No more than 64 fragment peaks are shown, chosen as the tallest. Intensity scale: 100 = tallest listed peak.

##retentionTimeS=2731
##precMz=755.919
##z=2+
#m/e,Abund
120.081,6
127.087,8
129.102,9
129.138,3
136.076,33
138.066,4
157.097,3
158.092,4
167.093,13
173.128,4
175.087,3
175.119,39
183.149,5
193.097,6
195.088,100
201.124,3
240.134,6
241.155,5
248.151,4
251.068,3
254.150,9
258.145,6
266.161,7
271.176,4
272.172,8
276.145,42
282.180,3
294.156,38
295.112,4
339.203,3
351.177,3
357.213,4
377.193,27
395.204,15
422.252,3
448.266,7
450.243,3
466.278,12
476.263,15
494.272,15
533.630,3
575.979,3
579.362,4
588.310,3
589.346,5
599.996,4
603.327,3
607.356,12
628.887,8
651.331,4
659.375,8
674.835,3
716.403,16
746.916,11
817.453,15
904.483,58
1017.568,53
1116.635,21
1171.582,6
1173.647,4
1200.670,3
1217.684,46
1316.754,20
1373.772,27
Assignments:
- 195.088: b2
- 904.483: y10
- 1017.568: y11
- 1217.684: y13
- 276.145: b3-H2O
- 175.119: y1
- 294.156: b3
- 1373.772: y15
- 377.193: b4-H2O
- 1116.635: y12
- 1316.754: y14
- 716.403: y8
- 476.263: b5-H2O
- 395.204: b4
- 817.453: y9
- 494.272: b5
- 167.093: a2
- 466.278: a5
- 607.356: b6
- 746.916: precursor-H2O²⁺
- 129.102: int(GV-CO)
- 266.161: a3
- 258.145: int(GVT)
- 240.134: int(GVT-H2O)
- 589.346: b6-H2O
- 357.213: int(GVTV)
- 158.092: y1-NH3
- 271.176: y2-NH3
- 579.362: a6
- 173.128: int(VT-CO)
- 201.124: int(VT)
- 157.097: int(GV)
Matches:
  HGVTVLSTGGTAAALR	high, 99%
Theoretical neutral mass: 1509.8263 Da; Explained intensity: 79%; Bond coverage: 9 of 15; From protein: 5-aminoimidazole-4-carboxamide ribonucleotide transformylase (PTSG_04502, F2U8R4); Position in protein: 31-46; Species: Salpingoeca rosetta

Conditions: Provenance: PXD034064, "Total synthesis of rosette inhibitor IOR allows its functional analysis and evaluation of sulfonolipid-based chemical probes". Digested with trypsin.